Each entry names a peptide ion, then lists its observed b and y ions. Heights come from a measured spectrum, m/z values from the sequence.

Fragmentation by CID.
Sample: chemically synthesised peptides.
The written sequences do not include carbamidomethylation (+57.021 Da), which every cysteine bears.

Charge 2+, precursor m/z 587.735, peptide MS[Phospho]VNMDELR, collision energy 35
175.119	11	y1
288.203	61	y2
299.046	31	b2
389.182	7	y6(2+)
398.115	7	b3
417.246	44	y3
438.716	7	y7(2+)
512.157	100	b4
532.273	67	y4
643.198	12	b5
663.313	39	y5
758.225	16	b6
777.356	96	y6
876.424	31	y7
887.267	7	b7
1000.352	3	b8
1043.423	14	y8

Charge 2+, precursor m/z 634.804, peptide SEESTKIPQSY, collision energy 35
217.082	7	b2
269.113	9	y2
346.124	6	b3
397.172	2	y3
433.157	3	b4
436.722	2	b8(2+)
494.225	100	y4
500.751	3	b9(2+)
526.767	8	y9(2+)
534.204	6	b5
544.267	22	b10(2+)
607.309	25	y5
662.299	19	b6
735.404	10	y6
775.383	97	b7
836.451	7	y7
872.436	2	b8
923.483	12	y8
1000.495	16	b9
1052.526	10	y9
1087.527	2	b10

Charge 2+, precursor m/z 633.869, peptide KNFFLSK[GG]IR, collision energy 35
243.145	9	b2
288.203	12	y2
365.732	1	y5(2+)
390.214	9	b3
439.266	3	y6(2+)
490.272	1	b7(2+)
512.801	6	y7(2+)
530.341	16	y3
537.282	12	b4
546.814	3	b8(2+)
569.822	57	y8(2+)
617.373	97	y4
650.366	10	b5
730.457	61	y5
737.398	5	b6
877.525	71	y6
979.536	7	b7
1024.594	54	y7
1092.620	11	b8
1138.637	100	y8

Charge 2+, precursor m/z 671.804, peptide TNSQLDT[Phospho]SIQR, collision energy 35
216.098	33	b2
303.178	62	y2
342.657	7	y5(2+)
400.171	4	y6(2+)
416.262	34	y3
431.188	21	b4
456.713	5	y7(2+)
503.294	53	y4
544.273	42	b5
564.258	48	y9(2+)
621.280	10	y10(2+)
659.299	23	b6
684.308	22	y5
799.335	100	y6
840.313	3	b7
912.419	71	y7
927.346	4	b8
1040.477	8	y8
1127.509	65	y9
1168.488	28	b10

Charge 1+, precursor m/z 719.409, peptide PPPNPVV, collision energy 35
292.166	2	b3
314.207	28	y3
406.208	23	b4
428.250	2	y4
503.261	2	b5
525.303	33	y5
602.330	12	b6
622.356	100	y6

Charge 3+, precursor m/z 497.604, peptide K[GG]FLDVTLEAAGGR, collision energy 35
175.119	2	y1
216.122	2	y5(2+)
232.140	5	y2
280.643	4	y6(2+)
289.162	65	y3
337.185	12	y7(2+)
359.200	2	b5(2+)
360.199	45	y4
387.709	6	y8(2+)
390.214	3	b2
409.724	6	b6(2+)
431.236	44	y5
437.243	2	y9(2+)
466.266	18	b7(2+)
503.298	1	b3
530.787	38	b8(2+)
551.299	1	y11(2+)
560.279	38	y6
566.306	46	b9(2+)
601.824	100	b10(2+)
618.325	1	b4
630.335	16	b11(2+)
658.846	2	b12(2+)
673.363	6	y7
717.393	11	b5
774.410	2	y8
818.441	11	b6
931.525	3	b7

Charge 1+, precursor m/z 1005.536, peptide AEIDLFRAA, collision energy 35
317.193	1	y3
429.198	5	b4
464.262	2	y4
542.282	4	b5
577.346	100	y5
689.350	3	b6
692.373	5	y6
805.457	52	y7
845.452	28	b7
916.489	11	b8
934.499	17	y8

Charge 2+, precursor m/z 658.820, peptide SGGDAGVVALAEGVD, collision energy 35
233.113	4	y2
290.135	7	y3
317.109	4	b4
388.146	6	b5
419.177	26	y4
445.168	4	b6
490.214	85	y5
544.236	85	b7
603.298	50	y6
643.305	80	b8
674.336	61	y7
714.342	41	b9
773.404	96	y8
827.426	100	b10
872.472	6	y9
898.463	37	b11
929.494	9	y10
1000.531	6	y11
1027.505	26	b12
1084.527	39	b13
1183.595	6	b14

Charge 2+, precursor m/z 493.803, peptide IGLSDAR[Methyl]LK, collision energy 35
147.113	5	y1
171.113	7	b2
251.179	33	y4(2+)
260.197	9	y2
284.197	9	b3
308.692	2	y5(2+)
352.208	10	y6(2+)
364.208	7	b7(2+)
371.229	17	b4
408.751	55	y7(2+)
420.751	11	b8(2+)
430.314	21	y3
437.261	100	y8(2+)
486.256	8	b5
501.351	30	y4
557.293	5	b6
616.378	50	y5
703.410	48	y6
727.410	26	b7
816.494	10	y7
840.494	46	b8
873.515	15	y8

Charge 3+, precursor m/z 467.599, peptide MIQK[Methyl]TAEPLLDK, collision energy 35
245.132	9	b2
262.140	2	y2
293.184	21	y5(2+)
308.678	1	b5(2+)
344.197	3	b6(2+)
373.190	1	b3
375.224	3	y3
408.718	19	b7(2+)
443.748	1	y8(2+)
457.244	2	b8(2+)
488.308	2	y4
515.301	6	b4
570.328	14	b10(2+)
578.832	100	y10(2+)
585.361	25	y5
635.374	41	y11(2+)
687.386	2	b6
714.403	4	y6
785.440	1	y7
816.428	9	b7

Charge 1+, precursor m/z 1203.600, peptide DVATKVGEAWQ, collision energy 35
387.187	23	b4
404.193	3	y3
515.282	55	b5
533.235	4	y4
614.351	100	b6
671.372	94	b7
689.325	21	y6
800.415	66	b8
817.420	39	y7
871.452	62	b9
918.468	28	y8
989.505	20	y9
1057.531	52	b10
1088.573	23	y10

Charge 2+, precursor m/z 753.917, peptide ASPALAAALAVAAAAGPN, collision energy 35
256.129	1	b3
287.135	1	y3
327.166	4	b4
358.172	37	y4
429.209	33	y5
440.250	6	b5
500.246	32	y6
511.287	12	b6
571.283	74	y7
582.325	27	b7
653.362	52	b8
670.352	66	y8
741.389	60	y9
766.446	58	b9
837.483	79	b10
854.473	30	y10
925.510	29	y11
936.551	100	b11
996.547	17	y12
1007.588	61	b12
1067.584	11	y13
1078.625	67	b13
1149.663	67	b14
1180.668	6	y14
1251.706	1	y15